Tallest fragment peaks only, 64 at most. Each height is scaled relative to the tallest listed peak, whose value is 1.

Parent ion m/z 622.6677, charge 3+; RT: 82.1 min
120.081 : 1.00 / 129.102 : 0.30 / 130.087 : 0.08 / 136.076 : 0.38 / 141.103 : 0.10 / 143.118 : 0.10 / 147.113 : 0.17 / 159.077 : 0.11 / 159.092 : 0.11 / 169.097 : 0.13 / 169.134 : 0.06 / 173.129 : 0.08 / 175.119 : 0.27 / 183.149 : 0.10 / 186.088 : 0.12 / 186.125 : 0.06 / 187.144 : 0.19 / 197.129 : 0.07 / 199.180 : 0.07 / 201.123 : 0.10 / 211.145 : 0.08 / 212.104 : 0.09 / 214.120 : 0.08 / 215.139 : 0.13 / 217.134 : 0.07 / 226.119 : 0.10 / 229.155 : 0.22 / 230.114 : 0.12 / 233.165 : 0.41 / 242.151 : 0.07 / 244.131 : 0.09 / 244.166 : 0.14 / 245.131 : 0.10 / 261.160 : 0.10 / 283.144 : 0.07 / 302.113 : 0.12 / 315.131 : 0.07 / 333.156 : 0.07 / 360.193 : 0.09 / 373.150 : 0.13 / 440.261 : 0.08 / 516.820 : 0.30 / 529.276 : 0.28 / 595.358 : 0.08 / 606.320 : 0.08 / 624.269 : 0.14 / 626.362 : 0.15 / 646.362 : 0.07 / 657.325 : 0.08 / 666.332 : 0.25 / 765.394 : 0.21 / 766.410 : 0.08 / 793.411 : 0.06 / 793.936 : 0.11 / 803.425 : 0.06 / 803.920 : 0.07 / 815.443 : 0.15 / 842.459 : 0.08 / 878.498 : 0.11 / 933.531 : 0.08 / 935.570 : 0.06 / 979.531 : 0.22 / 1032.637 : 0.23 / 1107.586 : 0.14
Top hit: LFGQEALQTIVHPQER (0.99)
PTMs: none
Calculated mass: 1864.9795 Da
Precursor error: +0.9 ppm
Intensity explained: 37%
Bonds covered: 9 of 15
Source protein: chitin synthase (SEUCBS140593_001145, A0ABP0AVR4)
Protein positions: 569-584
Order not shown by the fragments: L1-F2, G3-E5, A6-L7, P13-E15
Assignments: 175.119 -> y1, 529.276 -> y4, 666.332 -> y5, 765.394 -> y6, 878.498 -> y7, 979.531 -> y8, 1107.586 -> y9, 646.362 -> y11^2, 803.425 -> y14^2, 261.160 -> b2, 766.410 -> y13-17^2, 233.165 -> a2, 315.131 -> int. GQE, 333.156 -> int. FGQ, 120.081 -> F immonium, 803.920 -> y14^2 13C

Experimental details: Sampled organism(s): Sporothrix sp. Digestion of the proteins employed trypsin. The peptide ions were fragmented by HCD; the mass spectrometer was Orbitrap Exploris 480.